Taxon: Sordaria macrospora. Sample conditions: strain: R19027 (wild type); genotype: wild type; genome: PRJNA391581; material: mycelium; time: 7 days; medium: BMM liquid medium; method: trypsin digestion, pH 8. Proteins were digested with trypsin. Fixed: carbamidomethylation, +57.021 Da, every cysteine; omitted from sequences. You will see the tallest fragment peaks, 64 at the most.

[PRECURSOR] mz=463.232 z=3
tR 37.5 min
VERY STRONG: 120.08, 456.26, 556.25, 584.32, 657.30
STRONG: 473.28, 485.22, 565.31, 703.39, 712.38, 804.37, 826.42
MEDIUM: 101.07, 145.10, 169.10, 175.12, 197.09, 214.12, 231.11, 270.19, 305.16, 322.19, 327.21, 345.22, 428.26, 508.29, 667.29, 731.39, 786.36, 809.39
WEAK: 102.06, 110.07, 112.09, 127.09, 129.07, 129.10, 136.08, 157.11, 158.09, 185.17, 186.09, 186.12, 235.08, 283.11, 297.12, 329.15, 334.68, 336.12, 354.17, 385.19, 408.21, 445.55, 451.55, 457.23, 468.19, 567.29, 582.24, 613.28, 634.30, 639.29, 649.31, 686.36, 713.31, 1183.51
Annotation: 175.12 = y1 +R | 322.19 = y2 +F | 485.22 = y3 +M(diox) | 556.25 = y4 +A | 657.30 = y5 +T | 329.15 = y5^2 | 804.37 = y6 +F | 270.19 = b2 +RI | 327.21 = b3 +G | 456.26 = b4 +E | 584.32 = b5 +Q | 731.39 = b6 +F | 157.11 = y1-H2O | 158.09 = y1-NH3 | 305.16 = y2-NH3 | 468.19 = y3-NH3 | 639.29 = y5-H2O | 786.36 = y6-H2O | 127.09 = b2-NH3^2 | 567.29 = b5-NH3 | 428.26 = a4 | 703.39 = a6 | 457.23 = prec-H2O^3 | 235.08 = internal-AM(diox) | 336.12 = internal-TAM(diox) | 101.07 = immonium Q | 102.06 = immonium E | 112.09 = immonium R-NH3 | 120.08 = immonium F
Proposed sequence: RIGEQFTAM(diox)FR - 0.90
Elemental formula: C60H94N18O18S | Calculated mass: 1386.6714 Da | Bond coverage: 9 of 10 | Measured neutral mass: 1386.674 Da